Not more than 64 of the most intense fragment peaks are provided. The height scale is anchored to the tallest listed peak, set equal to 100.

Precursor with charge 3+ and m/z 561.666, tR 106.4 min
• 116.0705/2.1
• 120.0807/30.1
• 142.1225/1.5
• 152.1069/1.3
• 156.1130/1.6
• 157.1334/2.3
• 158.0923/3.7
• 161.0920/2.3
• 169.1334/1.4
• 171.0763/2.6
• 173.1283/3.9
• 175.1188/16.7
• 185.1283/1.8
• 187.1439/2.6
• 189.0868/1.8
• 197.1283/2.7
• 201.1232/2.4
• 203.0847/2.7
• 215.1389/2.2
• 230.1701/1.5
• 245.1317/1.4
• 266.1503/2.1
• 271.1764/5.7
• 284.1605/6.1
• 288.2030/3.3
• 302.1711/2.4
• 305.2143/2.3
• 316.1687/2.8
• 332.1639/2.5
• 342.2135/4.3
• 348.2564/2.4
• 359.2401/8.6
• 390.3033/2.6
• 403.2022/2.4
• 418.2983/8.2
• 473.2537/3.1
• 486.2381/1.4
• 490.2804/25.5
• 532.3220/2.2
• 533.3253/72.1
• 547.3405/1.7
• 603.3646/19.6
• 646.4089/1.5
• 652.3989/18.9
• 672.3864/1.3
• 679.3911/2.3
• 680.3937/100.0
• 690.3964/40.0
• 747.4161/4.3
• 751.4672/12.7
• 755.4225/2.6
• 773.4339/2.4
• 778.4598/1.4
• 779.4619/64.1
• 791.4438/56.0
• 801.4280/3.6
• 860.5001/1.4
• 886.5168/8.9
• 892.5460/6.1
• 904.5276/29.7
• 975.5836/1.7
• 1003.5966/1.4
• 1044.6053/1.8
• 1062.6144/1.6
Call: [TMTpro]-LDFVLTSLMALR
Match confidence: confident
Next best: nothing close
Formula: C71[13C]7H132N16[15N]2O20S; Theoretical neutral mass: 1681.9762 Da; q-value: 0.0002; Source protein: Regulator of microtubule dynamics protein 3 (Rmdn3, Q66H15); Measured neutral mass: 1681.976 Da
Assignments:
| m/z | ion |
|---|---|
| 680.39 | b3+ |
| 533.33 | b2+ |
| 779.46 | b4+ |
| 791.44 | y7+ |
| 690.40 | y6+ |
| 120.08 | Imm-F |
| 904.53 | y8+ |
| 490.28 | y4+ |
| 603.36 | y5+ |
| 652.40 | a3+ |
| 175.12 | y1+ |
| 751.47 | a4+ |
| 886.52 | y8-H2O+ |
| 359.24 | y3+ |
| 418.30 | b1+ |
| 284.16 | internal-LTS-H2O |
| 892.55 | b5+ |
| 271.18 | y2-NH3+ |
| 342.21 | y3-NH3+ |
| 173.13 | internal-SL-CO |
| 158.09 | y1-NH3+ |
| 288.20 | y2+ |
| 473.25 | y4-NH3+ |
| 316.17 | internal-LMA |
| 203.08 | internal-MA |
| 197.13 | internal-LT-H2O |
| 390.30 | a1+ |
| 171.08 | internal-TS-H2O |
| 187.14 | internal-LT-CO |
| 332.16 | internal-SLM |
| 302.17 | internal-LTS |
| 201.12 | internal-SL |
| 773.43 | y7-H2O+ |
| 403.20 | internal-SLMA |
| 161.09 | internal-TS-CO |
| 305.21 | whole tag |
| 157.13 | internal-AL-CO |
| 215.14 | internal-LT |
| 189.09 | internal-TS |
| 185.13 | internal-AL |
| 975.58 | b6-H2O+ |
| 1062.61 | b7-H2O+ |
| 245.13 | internal-LM |
| 1003.60 | y9+ |
| 672.39 | y6-H2O+ |

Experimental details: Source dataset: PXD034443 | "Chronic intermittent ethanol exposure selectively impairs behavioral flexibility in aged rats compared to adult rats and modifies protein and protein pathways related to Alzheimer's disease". The sample was prepared from Rattus norvegicus. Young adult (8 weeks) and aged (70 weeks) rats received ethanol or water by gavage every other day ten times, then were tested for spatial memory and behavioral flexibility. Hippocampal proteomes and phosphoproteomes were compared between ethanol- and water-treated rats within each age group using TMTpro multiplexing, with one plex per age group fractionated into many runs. Conditions of this sample: material: hippocampus; time: young adult (8 weeks old at start); tmt mix: ethanol gavage and water gavage rats; fraction: 11. The protease here was trypsin. These spectra were measured on Q Exactive HF.